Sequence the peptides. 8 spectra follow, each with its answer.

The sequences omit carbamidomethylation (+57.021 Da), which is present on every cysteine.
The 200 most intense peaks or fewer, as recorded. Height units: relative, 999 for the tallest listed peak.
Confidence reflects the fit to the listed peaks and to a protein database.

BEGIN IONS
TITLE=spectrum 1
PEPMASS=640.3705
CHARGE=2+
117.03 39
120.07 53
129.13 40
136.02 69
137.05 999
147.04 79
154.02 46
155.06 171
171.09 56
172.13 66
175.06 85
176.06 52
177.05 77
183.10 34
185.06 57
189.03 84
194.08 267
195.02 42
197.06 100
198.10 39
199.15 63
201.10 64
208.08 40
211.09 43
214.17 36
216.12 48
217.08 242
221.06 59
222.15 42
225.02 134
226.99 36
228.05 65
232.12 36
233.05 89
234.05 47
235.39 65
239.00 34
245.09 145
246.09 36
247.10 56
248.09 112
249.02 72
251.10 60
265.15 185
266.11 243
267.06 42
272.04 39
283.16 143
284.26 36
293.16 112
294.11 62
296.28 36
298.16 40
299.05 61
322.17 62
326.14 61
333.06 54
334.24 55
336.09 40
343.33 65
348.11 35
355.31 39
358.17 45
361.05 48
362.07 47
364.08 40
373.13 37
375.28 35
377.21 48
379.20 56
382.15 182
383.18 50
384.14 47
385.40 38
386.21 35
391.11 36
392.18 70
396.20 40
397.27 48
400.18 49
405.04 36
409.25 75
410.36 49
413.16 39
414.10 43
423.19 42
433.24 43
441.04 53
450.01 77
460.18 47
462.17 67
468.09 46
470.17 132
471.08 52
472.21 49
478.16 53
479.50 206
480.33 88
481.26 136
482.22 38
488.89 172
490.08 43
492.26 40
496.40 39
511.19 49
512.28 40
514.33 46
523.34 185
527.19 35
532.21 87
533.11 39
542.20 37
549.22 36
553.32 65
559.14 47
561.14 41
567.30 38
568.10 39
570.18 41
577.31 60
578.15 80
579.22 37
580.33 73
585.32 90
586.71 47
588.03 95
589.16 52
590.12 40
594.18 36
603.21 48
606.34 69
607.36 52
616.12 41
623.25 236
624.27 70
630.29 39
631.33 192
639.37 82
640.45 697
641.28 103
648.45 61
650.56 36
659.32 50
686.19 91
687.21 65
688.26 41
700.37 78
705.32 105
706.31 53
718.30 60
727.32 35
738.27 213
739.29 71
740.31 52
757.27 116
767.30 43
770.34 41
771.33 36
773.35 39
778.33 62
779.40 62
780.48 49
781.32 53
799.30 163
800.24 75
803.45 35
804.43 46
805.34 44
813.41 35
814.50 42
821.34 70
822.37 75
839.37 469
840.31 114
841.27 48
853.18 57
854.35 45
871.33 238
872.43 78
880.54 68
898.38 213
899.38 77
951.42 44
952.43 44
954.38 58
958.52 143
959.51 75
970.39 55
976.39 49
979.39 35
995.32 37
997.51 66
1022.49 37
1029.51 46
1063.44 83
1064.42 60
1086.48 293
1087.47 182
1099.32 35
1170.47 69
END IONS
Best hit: GK(+8)GASGSFVVVQK(+8) (very high)
Organism: Homo sapiens
Ion assignments: {"155.06": "y1", "283.16": "y2", "382.15": "y3", "481.26": "y4", "580.33": "y5", "871.33": "y8", "958.52": "y9", "1029.51": "y10", "1086.48": "y11", "194.08": "b2", "251.10": "b3", "322.17": "b4", "799.30": "b9", "898.38": "b10", "997.51": "b11", "137.05": "y1-H2O", "265.15": "y2-H2O", "266.11": "y2-NH3", "177.05": "b2-NH3", "233.05": "b3-H2O", "391.11": "b5-H2O", "781.32": "b9-H2O", "631.33": "precursor-H2O^2", "120.07": "imm(F)", "383.18": "y3 13C", "482.22": "y4 13C", "800.24": "b9 13C", "872.43": "y8 13C", "899.38": "b10 13C", "959.51": "y9 13C", "1087.47": "y11 13C"}

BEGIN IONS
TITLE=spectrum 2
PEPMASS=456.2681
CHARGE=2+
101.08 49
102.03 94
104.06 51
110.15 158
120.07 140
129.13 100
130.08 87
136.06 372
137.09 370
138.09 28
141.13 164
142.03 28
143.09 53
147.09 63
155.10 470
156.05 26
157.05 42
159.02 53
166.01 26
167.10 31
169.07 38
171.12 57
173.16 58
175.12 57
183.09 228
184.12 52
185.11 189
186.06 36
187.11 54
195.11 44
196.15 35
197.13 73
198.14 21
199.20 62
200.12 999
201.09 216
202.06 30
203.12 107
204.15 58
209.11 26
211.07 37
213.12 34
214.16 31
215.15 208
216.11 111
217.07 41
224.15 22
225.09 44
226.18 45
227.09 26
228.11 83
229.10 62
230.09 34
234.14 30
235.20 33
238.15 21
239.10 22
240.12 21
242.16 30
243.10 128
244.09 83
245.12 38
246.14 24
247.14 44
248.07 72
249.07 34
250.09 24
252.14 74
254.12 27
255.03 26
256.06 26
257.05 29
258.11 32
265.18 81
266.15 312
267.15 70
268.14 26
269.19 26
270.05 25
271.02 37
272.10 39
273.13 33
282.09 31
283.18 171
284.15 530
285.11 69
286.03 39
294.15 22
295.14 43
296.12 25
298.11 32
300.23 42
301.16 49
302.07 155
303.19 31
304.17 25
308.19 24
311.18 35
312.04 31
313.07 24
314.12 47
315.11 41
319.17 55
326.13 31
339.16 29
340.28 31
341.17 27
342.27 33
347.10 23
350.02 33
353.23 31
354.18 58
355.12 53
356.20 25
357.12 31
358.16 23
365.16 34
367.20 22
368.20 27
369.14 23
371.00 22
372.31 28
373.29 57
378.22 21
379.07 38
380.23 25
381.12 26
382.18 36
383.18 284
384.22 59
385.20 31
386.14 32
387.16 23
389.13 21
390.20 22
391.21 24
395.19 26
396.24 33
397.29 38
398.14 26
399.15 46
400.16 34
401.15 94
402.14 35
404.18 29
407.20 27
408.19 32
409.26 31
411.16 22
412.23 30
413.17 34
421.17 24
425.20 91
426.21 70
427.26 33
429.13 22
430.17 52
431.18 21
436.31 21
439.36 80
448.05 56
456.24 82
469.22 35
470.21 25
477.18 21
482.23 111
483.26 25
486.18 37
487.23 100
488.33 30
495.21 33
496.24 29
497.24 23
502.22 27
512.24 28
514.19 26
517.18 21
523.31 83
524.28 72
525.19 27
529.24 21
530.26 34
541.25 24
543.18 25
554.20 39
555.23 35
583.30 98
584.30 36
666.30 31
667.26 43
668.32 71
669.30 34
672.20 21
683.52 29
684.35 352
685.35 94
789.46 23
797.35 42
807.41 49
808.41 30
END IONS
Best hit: NITTVVEK(+8) (very high)
Organism: Homo sapiens
Ion assignments: {"155.10": "y1", "284.15": "y2", "383.18": "y3", "482.23": "y4", "583.30": "y5", "684.35": "y6", "228.11": "b2", "430.17": "b4", "529.24": "b5", "266.15": "y2-H2O", "211.07": "b2-NH3", "200.12": "a2", "301.16": "a3", "384.22": "y3 13C", "431.18": "b4 13C", "483.26": "y4 13C", "584.30": "y5 13C", "685.35": "y6 13C"}

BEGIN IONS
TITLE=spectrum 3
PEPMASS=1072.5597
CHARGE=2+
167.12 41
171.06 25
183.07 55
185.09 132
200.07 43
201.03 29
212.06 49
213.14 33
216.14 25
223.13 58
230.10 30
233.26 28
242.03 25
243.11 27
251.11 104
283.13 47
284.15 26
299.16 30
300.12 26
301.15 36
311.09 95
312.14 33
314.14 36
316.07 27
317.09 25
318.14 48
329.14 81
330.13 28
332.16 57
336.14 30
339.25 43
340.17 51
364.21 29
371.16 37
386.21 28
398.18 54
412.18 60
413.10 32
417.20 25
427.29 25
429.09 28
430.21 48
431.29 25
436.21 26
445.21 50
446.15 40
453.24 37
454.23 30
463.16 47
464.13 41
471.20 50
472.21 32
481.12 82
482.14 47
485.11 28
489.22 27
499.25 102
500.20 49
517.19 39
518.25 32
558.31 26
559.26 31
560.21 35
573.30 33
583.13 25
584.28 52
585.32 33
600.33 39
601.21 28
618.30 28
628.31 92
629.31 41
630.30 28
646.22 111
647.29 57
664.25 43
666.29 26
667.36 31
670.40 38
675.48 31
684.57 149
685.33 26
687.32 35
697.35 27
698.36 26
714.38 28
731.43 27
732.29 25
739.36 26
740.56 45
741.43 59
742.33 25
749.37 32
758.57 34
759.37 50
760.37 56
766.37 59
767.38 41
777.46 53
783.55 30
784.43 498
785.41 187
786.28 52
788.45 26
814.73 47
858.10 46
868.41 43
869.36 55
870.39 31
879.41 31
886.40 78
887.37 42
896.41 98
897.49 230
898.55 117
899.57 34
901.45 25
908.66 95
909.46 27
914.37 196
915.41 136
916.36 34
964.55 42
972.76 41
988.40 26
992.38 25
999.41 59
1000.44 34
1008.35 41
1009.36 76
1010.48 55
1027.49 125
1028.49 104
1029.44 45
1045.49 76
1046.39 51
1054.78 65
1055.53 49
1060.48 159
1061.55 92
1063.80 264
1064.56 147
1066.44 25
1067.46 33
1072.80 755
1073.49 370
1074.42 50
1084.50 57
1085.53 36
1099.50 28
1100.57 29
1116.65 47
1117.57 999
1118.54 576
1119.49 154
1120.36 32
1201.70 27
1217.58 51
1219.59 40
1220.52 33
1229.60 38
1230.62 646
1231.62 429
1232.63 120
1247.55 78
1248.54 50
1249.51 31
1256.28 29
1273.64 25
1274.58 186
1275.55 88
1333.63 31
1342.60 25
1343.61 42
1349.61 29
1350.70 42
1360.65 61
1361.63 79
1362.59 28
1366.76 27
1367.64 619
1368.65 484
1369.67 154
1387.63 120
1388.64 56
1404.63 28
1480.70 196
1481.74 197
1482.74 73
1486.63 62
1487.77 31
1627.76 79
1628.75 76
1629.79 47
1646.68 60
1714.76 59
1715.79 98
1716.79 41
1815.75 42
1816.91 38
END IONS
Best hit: EAQTSFLHLGYLPNQLFR(+10) (very high)
Organism: Homo sapiens
Ion assignments: {"185.09": "y1", "332.16": "y2", "445.21": "y3", "573.30": "y4", "687.32": "y5", "784.43": "y6", "897.49": "y7", "1060.48": "y8", "1117.57": "y9", "1230.62": "y10", "1367.64": "y11", "684.57": "y11^2", "1480.70": "y12", "1627.76": "y13", "908.66": "y15^2", "329.14": "b3", "430.21": "b4", "517.19": "b5", "664.25": "b6", "914.37": "b8", "1027.49": "b9", "1084.50": "b10", "1247.55": "b11", "1360.65": "b12", "167.12": "y1-H2O", "314.14": "y2-H2O", "766.37": "y6-H2O", "1100.57": "y9-NH3", "1350.70": "y11-NH3", "183.07": "b2-H2O", "311.09": "b3-H2O", "412.18": "b4-H2O", "499.25": "b5-H2O", "646.22": "b6-H2O", "759.37": "b7-H2O", "760.37": "b7-NH3", "896.41": "b8-H2O", "1066.44": "b10-H2O", "1067.46": "b10-NH3", "1229.60": "b11-H2O", "1342.60": "b12-H2O", "1343.61": "b12-NH3", "301.15": "a3", "489.22": "a5", "749.37": "a7", "886.40": "a8", "1063.80": "precursor-H2O^2", "785.41": "y6 13C", "898.55": "y7 13C", "915.41": "b8 13C", "1028.49": "b9 13C", "1061.55": "y8 13C", "1085.53": "b10 13C", "1118.54": "y9 13C", "1231.62": "y10 13C", "1248.54": "b11 13C", "1368.65": "y11 13C", "1481.74": "y12 13C", "1628.75": "y13 13C"}

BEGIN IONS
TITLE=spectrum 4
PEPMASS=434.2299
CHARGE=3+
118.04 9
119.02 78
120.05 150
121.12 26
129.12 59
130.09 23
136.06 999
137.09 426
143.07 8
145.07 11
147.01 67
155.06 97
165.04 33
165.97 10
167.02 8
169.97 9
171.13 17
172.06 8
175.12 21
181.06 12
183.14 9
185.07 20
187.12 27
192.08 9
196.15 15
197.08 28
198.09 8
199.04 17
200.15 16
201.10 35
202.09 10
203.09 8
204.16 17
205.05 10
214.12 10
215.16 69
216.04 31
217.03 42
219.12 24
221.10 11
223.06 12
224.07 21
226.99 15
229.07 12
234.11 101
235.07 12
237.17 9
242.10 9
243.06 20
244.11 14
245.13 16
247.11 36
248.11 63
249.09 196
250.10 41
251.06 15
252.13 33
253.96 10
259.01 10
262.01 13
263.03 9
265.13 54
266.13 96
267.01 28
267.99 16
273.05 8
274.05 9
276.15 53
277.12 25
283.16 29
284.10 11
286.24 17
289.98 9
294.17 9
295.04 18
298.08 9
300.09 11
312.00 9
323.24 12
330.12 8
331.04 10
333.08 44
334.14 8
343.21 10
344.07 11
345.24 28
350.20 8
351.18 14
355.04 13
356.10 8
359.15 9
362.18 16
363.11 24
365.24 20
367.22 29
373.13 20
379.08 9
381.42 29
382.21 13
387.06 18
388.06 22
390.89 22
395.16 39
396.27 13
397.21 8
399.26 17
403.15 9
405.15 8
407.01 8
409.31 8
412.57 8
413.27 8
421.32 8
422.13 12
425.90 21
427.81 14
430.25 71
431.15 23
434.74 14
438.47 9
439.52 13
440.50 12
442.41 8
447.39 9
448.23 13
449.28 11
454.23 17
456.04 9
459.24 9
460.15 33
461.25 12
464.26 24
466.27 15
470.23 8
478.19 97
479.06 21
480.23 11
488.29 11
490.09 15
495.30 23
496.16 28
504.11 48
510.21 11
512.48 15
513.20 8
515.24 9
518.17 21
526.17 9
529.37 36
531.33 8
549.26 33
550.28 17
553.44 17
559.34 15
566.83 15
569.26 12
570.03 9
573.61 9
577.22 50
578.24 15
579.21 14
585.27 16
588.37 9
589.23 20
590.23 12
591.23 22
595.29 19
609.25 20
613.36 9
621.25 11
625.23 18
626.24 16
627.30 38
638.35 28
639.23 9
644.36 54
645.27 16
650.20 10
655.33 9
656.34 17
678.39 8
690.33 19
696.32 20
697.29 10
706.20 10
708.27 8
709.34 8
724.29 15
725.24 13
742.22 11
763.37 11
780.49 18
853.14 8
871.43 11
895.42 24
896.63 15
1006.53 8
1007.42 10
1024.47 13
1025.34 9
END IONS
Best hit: YIEDK(+8)DVFQK(+8) (very high)
Organism: Homo sapiens
Ion assignments: {"155.06": "y1", "283.16": "y2", "430.25": "y3", "529.37": "y4", "644.36": "y5", "390.89": "y6^2", "895.42": "y7", "266.13": "y2-NH3", "249.09": "a2", "120.05": "imm(F)", "136.06": "imm(Y)", "431.15": "y3 13C", "645.27": "y5 13C"}

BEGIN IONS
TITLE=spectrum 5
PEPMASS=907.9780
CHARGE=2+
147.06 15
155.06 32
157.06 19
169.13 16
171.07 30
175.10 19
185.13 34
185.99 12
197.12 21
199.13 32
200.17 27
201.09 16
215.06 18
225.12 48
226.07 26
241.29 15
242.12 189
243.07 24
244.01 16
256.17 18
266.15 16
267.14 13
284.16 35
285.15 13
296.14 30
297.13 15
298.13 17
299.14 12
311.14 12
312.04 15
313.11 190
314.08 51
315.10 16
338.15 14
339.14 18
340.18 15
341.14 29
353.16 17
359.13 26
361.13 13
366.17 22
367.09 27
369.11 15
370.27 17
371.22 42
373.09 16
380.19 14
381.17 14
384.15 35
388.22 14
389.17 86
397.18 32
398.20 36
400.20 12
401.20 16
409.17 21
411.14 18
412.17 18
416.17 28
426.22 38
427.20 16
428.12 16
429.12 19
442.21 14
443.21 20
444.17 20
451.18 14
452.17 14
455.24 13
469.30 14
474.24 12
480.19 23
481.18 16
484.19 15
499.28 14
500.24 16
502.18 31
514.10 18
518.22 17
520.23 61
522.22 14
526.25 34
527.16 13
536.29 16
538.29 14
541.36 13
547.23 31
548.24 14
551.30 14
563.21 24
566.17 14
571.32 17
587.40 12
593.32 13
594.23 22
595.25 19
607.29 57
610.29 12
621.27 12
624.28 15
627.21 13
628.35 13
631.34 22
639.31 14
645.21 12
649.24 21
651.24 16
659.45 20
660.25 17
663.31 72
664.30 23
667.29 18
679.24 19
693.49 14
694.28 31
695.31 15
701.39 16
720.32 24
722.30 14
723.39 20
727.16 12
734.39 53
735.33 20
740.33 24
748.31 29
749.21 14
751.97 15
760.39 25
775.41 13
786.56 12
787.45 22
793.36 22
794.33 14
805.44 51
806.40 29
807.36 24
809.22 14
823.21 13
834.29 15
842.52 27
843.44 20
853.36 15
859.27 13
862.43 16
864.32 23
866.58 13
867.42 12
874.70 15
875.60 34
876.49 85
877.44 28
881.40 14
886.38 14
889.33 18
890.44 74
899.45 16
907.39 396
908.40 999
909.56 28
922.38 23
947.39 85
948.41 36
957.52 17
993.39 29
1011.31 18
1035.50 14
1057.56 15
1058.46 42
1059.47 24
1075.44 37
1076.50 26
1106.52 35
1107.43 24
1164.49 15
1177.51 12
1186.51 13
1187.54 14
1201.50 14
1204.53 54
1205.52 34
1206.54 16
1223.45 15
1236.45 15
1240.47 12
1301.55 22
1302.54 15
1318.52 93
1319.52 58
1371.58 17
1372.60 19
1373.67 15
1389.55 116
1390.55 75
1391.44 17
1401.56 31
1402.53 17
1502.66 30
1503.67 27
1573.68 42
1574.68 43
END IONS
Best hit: LQALANEQAAAAHELEK(+8) (very high)
Organism: Homo sapiens
Ion assignments: {"155.06": "y1", "284.16": "y2", "397.18": "y3", "526.25": "y4", "663.31": "y5", "734.39": "y6", "805.44": "y7", "876.49": "y8", "947.39": "y9", "474.24": "y9^2", "1075.44": "y10", "538.29": "y10^2", "1204.53": "y11", "1318.52": "y12", "1389.55": "y13", "1502.66": "y14", "751.97": "y14^2", "1573.68": "y15", "242.12": "b2", "313.11": "b3", "426.22": "b4", "740.33": "b7", "266.15": "y2-H2O", "380.19": "y3-NH3", "1186.51": "y11-H2O", "1187.54": "y11-NH3", "225.12": "b2-NH3", "296.14": "b3-NH3", "409.17": "b4-NH3", "480.19": "b5-NH3", "593.32": "b6-H2O", "594.23": "b6-NH3", "722.30": "b7-H2O", "723.39": "b7-NH3", "922.38": "b9-NH3", "993.39": "b10-NH3", "1401.56": "b14-NH3", "398.20": "a4", "469.30": "a5", "527.16": "y4 13C", "664.30": "y5 13C", "735.33": "y6 13C", "806.40": "y7 13C", "877.44": "y8 13C", "948.41": "y9 13C", "1076.50": "y10 13C", "1205.52": "y11 13C", "1319.52": "y12 13C", "1390.55": "y13 13C", "1402.53": "b14-NH3 13C", "1503.67": "y14 13C", "1574.68": "y15 13C"}

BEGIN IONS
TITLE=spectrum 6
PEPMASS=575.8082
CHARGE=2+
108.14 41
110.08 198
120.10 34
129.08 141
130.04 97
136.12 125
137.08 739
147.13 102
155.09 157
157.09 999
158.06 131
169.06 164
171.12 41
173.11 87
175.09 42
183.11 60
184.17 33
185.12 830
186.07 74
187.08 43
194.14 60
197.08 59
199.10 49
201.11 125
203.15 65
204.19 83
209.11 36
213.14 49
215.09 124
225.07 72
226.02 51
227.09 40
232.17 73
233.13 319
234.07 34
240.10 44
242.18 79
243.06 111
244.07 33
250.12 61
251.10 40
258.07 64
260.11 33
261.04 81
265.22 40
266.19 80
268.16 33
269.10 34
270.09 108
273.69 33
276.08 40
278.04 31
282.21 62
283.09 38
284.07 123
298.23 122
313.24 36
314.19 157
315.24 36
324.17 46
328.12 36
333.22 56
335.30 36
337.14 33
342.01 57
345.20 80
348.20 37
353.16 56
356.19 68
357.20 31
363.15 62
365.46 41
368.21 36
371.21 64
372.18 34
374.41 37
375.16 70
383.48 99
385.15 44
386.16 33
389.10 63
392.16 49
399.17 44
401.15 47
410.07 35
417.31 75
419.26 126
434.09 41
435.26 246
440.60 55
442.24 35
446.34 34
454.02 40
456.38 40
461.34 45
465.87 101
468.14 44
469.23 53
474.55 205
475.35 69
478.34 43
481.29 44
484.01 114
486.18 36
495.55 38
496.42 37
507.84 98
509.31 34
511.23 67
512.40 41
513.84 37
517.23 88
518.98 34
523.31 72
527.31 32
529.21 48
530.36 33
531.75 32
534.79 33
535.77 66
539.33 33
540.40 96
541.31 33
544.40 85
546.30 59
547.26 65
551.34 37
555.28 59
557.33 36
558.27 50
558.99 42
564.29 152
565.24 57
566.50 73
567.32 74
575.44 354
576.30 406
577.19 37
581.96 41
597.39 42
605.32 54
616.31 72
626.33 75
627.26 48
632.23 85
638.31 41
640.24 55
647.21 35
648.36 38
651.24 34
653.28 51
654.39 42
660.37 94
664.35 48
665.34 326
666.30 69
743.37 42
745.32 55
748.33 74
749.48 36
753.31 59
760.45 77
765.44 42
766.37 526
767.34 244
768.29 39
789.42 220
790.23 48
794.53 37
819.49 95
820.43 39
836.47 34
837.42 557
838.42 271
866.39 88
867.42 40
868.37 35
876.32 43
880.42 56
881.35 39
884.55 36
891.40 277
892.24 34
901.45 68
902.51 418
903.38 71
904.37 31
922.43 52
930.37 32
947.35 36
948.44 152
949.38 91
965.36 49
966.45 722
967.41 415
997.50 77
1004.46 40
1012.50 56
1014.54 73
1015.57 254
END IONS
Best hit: ALEATTEHIR(+10) (very high)
Organism: Homo sapiens
Ion assignments: {"298.23": "y2", "435.26": "y3", "564.29": "y4", "665.34": "y5", "766.37": "y6", "837.42": "y7", "419.26": "y7^2", "966.45": "y8", "540.40": "y9^2", "314.19": "b3", "385.15": "b4", "748.33": "y6-H2O", "157.09": "a2", "185.12": "y1 or b2", "484.01": "y8^2 or b9^2", "948.44": "b9-H2O or y8-H2O", "110.08": "imm(H)", "565.24": "y4 13C", "666.30": "y5 13C", "749.48": "y6-H2O 13C", "767.34": "y6 13C", "838.42": "y7 13C", "967.41": "y8 13C"}

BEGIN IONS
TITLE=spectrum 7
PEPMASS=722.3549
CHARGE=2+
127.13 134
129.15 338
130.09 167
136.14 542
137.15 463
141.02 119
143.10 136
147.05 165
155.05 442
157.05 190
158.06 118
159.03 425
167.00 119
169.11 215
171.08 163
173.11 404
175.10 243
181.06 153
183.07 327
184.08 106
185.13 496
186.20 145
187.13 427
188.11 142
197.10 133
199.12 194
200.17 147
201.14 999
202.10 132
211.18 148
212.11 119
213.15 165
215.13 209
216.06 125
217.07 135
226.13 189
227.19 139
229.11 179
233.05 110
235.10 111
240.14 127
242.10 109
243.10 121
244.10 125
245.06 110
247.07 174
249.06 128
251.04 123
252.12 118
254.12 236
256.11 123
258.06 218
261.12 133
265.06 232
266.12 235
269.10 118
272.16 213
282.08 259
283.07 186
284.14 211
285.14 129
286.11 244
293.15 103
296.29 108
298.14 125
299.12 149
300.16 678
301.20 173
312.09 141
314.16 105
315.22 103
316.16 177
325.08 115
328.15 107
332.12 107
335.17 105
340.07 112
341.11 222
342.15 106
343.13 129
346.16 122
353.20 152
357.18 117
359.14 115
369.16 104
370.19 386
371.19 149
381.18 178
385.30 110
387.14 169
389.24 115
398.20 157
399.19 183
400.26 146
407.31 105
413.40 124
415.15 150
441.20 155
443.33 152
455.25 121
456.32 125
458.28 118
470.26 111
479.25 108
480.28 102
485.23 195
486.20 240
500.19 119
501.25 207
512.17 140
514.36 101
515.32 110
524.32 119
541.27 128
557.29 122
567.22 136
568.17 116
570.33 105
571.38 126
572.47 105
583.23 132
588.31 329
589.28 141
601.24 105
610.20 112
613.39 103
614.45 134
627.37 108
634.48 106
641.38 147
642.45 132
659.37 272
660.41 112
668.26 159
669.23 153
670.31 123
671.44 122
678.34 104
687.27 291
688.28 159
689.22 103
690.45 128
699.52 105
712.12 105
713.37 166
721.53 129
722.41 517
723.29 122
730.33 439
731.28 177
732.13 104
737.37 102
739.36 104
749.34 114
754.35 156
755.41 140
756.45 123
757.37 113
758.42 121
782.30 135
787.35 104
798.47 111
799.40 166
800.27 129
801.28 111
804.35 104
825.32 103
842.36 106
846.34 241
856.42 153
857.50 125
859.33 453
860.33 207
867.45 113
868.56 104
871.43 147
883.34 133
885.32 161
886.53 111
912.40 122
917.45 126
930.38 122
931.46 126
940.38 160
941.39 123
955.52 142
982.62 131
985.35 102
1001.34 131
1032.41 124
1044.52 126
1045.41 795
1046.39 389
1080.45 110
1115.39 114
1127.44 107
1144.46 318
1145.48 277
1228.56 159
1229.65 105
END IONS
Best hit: EAVVWEAASMSQK(+8) (very high)
Organism: Homo sapiens
Ion assignments: {"155.05": "y1", "370.19": "y3", "501.25": "y4", "588.31": "y5", "659.37": "y6", "730.33": "y7", "859.33": "y8", "1045.41": "y9", "1144.46": "y10", "201.14": "b2", "300.16": "b3", "399.19": "b4", "856.42": "b8", "183.07": "b2-H2O", "282.08": "b3-H2O", "381.18": "b4-H2O", "567.22": "b5-H2O", "173.11": "a2", "272.16": "a3", "557.29": "a5", "159.03": "imm(W)", "589.28": "y5 13C", "660.41": "y6 13C", "731.28": "y7 13C", "860.33": "y8 13C", "1046.39": "y9 13C", "1145.48": "y10 13C"}

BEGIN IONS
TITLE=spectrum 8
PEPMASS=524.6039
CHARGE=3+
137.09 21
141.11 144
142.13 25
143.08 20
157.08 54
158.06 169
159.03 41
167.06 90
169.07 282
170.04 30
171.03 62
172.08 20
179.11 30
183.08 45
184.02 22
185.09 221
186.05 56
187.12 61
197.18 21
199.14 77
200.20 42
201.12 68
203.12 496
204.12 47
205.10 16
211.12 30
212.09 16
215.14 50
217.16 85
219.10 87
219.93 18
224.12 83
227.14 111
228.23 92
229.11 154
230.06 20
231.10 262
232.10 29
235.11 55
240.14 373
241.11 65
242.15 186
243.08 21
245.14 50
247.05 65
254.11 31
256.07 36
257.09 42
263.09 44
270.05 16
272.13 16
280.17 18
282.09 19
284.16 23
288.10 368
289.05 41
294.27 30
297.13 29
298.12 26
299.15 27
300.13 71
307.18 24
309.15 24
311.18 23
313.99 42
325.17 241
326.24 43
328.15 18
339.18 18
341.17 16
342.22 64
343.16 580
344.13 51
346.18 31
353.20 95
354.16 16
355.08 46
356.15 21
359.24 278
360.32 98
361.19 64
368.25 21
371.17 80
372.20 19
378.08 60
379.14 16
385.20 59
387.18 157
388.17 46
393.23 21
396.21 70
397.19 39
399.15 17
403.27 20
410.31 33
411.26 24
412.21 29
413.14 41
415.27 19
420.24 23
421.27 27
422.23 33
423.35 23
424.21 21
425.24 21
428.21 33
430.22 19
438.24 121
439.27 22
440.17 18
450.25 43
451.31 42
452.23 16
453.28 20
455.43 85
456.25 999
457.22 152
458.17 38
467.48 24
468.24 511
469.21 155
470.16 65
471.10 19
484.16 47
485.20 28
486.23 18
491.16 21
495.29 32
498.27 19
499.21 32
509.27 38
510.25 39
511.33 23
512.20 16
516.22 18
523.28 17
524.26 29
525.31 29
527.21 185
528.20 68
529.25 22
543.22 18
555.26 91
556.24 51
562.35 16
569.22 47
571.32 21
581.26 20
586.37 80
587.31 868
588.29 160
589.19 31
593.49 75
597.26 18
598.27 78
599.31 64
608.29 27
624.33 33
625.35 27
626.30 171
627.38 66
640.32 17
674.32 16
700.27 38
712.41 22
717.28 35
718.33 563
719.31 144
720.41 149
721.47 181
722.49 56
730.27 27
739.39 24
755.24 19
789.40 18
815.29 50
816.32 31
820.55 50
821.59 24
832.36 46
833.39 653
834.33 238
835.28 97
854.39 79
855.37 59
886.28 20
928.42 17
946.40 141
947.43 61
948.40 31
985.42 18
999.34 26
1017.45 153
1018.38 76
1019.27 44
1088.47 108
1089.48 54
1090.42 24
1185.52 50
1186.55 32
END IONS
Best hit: MVGVPAALDMMLTGR(+10) (very high)
Organism: Homo sapiens
Ion assignments: {"185.09": "y1", "242.15": "y2", "343.16": "y3", "456.25": "y4", "587.31": "y5", "718.33": "y6", "833.39": "y7", "946.40": "y8", "1017.45": "y9", "1088.47": "y10", "1185.52": "y11", "231.10": "b2", "288.10": "b3", "387.18": "b4", "555.26": "b6", "626.30": "b7", "739.39": "b8", "854.39": "b9", "167.06": "y1-H2O", "224.12": "y2-H2O", "325.17": "y3-H2O", "438.24": "y4-H2O", "203.12": "a2", "388.17": "b4 13C", "457.22": "y4 13C", "588.29": "y5 13C", "627.38": "b7 13C", "719.31": "y6 13C", "834.33": "y7 13C", "947.43": "y8 13C", "1018.38": "y9 13C", "1089.48": "y10 13C", "1186.55": "y11 13C"}

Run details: Species sampled: Homo sapiens. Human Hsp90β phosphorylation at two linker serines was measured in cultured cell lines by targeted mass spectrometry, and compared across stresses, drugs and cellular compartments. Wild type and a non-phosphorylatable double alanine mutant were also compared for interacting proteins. What were the spectra measured on? Orbitrap Fusion. Fragment m/z values are accurate only to about 0.5.